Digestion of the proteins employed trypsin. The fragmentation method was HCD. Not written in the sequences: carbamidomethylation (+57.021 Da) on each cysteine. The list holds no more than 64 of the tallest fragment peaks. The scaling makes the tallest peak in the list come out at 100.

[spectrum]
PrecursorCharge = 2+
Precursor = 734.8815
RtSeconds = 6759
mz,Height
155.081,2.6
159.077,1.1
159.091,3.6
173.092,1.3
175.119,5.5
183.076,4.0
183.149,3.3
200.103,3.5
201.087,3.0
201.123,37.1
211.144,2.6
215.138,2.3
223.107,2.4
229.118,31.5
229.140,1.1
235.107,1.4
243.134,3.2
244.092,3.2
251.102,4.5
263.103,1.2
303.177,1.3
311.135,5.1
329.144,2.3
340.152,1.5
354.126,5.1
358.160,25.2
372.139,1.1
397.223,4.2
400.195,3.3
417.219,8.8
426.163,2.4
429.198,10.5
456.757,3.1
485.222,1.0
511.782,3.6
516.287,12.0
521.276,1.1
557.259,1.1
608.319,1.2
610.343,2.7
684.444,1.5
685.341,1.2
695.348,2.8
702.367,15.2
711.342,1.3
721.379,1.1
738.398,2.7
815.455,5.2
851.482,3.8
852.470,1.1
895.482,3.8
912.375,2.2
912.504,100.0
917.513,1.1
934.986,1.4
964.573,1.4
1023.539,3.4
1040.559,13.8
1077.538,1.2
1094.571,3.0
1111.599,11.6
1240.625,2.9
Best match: DLEAQPLWVNQR [confident]
Elemental formula: C65H101N19O20
Monoisotopic mass: 1467.7470 Da
Mass error: +1.0 ppm
Share of listed intensity explained: 85%
Backbone bonds with an ion: 10 of 11
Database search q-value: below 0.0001
Source protein: Lipoprotein (B9G79_17815, A0A1Z3NCU9)
Protein positions: 165-176
Organism: Bdellovibrio bacteriovorus
Fragment ions:
mz,ion
912.504,y7+
201.123,a2+
229.118,b2+
358.160,b3+
702.367,y5+
1040.559,y8+
516.287,y4+
1111.599,y9+
429.198,b4+
417.219,y3+
175.119,y1+
815.455,y6+
311.135,int(EAQ-H2O)
397.223,int(PLW)
183.076,int(EA-H2O)
895.482,y7-NH3+
159.091,immonium W
200.103,int(AQ)
1023.539,y8-NH3+
183.149,int(PL-CO)
400.195,y3-NH3+
243.134,int(LE)
456.757,y7++
201.087,int(EA)
1094.571,y9-NH3+
211.144,int(PL)
329.144,int(EAQ)
215.138,int(LE-CO)
340.152,b3-H2O+
173.092,int(EA-CO)
303.177,y2+
685.341,y5-NH3+
557.259,b5+